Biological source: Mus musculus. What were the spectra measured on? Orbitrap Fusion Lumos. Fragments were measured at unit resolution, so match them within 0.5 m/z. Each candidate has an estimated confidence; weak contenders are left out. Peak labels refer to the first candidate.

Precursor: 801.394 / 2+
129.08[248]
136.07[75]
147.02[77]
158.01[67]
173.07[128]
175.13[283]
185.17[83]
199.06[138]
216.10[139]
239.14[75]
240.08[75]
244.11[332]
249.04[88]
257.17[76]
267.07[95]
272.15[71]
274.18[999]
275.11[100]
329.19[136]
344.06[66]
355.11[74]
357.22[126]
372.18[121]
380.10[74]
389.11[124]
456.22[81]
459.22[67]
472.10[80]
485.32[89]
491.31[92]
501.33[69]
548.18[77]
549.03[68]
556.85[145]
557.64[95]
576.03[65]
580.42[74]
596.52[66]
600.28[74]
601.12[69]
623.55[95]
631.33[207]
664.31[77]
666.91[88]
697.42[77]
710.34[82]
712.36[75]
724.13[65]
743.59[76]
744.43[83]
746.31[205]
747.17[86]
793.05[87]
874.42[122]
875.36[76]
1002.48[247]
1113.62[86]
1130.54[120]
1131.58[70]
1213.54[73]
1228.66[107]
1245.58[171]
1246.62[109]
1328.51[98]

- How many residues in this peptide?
  It has 12 residues.

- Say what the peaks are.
  y1 +R: 175.13
y2 +P: 272.15
y7: 874.42
y8 +K: 1002.48
y9 +Q: 1130.54
y10 +D: 1245.58
y10++: 623.55
b2 +Y[Phospho]I: 357.22
b3 +D: 472.10
b4 +Q: 600.28
y1-NH3: 158.01
y9-NH3: 1113.62
y9-H2O++: 556.85
y10-NH3: 1228.66
b5-H2O: 710.34
a1: 216.10
a2: 329.19
y7 iso1: 875.36
y9 iso1: 1131.58
y10 iso1: 1246.62

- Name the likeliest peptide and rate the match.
  Y[Phospho]IDQKNVEFIPR
Probability: 0.98

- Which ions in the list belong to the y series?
  y1, y2, y7, y8, y9 and y10.

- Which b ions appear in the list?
  b2, b3 and b4.